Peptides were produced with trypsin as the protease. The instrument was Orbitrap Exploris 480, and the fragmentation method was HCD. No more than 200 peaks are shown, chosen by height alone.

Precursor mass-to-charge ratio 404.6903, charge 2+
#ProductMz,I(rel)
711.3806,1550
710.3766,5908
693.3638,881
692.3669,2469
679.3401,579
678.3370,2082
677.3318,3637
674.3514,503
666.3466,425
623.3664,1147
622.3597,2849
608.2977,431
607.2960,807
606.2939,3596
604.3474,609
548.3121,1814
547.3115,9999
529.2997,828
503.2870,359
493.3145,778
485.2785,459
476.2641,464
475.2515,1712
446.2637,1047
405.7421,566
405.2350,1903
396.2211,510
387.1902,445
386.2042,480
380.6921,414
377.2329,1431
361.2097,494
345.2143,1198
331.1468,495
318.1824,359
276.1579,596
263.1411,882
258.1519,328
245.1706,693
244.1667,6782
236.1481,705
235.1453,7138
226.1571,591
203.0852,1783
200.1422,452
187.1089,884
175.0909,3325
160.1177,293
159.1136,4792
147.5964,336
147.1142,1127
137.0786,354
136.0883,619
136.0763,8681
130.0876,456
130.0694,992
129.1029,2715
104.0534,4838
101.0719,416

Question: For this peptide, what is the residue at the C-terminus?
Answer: Lysine, K.

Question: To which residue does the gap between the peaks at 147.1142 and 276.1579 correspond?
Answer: Gap 129.0437: glutamate (E), residue mass 129.0426.

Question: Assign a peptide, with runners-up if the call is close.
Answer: MAMAQEK
Conf.: 99%
Next best: n/a

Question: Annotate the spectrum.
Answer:
| m/z | ion |
|---|---|
| 101.0719 | imm(Q) |
| 104.0534 | imm(M) |
| 129.1029 | y1-H2O |
| 130.0876 | y1-NH3 |
| 147.1142 | y1 |
| 175.0909 | a2 |
| 203.0852 | b2 |
| 276.1579 | y2 |
| 331.1468 | internal-MAQ |
| 386.2042 | y3-H2O |
| 387.1902 | y3-NH3 |
| 475.2515 | y4 |
| 606.2939 | y5 |
| 607.2960 | y5+i |
| 608.2977 | y5+2i |
| 677.3318 | y6 |
| 678.3370 | y6+i |
| 679.3401 | y6+2i |

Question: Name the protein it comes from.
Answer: Tol-pal system protein YbgF (ygbF, A0A4P6HZ13, Solidesulfovibrio carbinolicus), residues 385 to 391.

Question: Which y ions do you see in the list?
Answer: y1, y2, y4, y5 and y6.